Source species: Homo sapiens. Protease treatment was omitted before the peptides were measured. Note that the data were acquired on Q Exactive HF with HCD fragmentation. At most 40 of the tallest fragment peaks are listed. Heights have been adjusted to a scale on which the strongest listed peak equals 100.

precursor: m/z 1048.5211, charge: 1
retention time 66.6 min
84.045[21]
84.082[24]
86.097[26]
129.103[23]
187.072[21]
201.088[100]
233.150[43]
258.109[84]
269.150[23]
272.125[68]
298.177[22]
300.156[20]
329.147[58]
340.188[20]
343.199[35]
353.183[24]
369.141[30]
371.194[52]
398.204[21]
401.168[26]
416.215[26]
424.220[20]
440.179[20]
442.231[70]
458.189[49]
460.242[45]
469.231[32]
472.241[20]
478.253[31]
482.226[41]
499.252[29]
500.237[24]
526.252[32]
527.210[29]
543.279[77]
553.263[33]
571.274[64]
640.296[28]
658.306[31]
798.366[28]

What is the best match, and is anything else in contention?
AEAEGLSGTTL [0.99]

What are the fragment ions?
- 201.088: b2
- 258.109: int AEG
- 543.279: a6
- 272.125: b3
- 571.274: b6
- 371.194: int AEGL
- 458.189: b5
- 460.242: y5-H2O
- 233.150: y2
- 553.263: b6-H2O
- 658.306: b7
- 478.253: y5
- 640.296: b7-H2O
- 798.366: b9-H2O
- 401.168: b4
- 86.097: imm. L/I
- 187.072: int EG
- 84.045: imm. E-H2O
- 300.156: int EGL
- 440.179: b5-H2O

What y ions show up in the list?
y2 and y5.

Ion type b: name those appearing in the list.
b2, b3, b4, b5, b6 and b7.

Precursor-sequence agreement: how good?
Calculation gives m/z 1048.5157, hence an error of +5.2 ppm.